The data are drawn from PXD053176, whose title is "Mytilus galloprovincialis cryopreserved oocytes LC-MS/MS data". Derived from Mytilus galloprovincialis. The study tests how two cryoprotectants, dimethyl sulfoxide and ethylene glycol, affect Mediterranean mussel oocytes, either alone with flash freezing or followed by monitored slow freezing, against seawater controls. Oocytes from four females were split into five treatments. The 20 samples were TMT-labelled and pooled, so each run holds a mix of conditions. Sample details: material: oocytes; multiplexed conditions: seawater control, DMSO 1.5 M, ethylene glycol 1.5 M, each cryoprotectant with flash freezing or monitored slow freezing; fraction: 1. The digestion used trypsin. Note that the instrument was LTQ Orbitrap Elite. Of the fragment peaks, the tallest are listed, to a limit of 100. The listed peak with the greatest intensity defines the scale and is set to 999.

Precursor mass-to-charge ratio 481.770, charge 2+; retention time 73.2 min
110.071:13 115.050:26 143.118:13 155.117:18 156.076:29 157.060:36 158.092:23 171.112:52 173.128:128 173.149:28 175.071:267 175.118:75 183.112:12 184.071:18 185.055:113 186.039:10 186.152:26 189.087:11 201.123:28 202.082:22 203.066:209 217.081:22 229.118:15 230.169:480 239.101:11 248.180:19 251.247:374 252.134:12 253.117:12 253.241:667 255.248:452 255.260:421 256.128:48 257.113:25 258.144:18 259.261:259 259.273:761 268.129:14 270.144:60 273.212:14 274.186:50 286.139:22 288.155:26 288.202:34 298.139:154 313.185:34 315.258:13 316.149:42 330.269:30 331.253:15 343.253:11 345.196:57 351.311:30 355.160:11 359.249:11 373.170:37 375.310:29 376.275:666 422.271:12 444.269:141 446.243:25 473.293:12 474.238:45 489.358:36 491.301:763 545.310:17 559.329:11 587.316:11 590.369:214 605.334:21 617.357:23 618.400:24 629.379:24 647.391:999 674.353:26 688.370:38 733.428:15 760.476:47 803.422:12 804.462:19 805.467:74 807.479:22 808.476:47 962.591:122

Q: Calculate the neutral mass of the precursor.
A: 961.525 Da, from (m/z − 1.00728) × 2.

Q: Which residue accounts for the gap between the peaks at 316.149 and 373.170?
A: The peaks are 57.021 apart, matching glycine (G) with residue mass 57.021.

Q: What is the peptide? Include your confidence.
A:
  DSIGVDK[+229.1629], probability 99%

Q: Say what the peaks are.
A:
ion	m/z
y1	376.28
y2	491.30
y3	590.37
y4	647.39
y5	760.48
b2	203.07
b3	316.15
b4	373.17
y1-17	359.25
y2-18	473.29
y4-18	629.38
b2-18	185.06
b3-18	298.14
b4-18	355.16
a2	175.07
a3	288.16
internal IG-28	143.12
internal IG	171.11
internal SI-28	173.13
internal SI-18	183.11
internal SI	201.12
internal SIG	258.14
cleaved tag	230.17

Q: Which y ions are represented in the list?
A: y1, y2, y3, y4 and y5.

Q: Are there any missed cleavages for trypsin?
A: None were missed.

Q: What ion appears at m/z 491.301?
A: The ion y2 accounts for m/z 491.301: the last 2 residues (DK), charge 1+.

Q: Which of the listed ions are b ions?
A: b2, b3 and b4.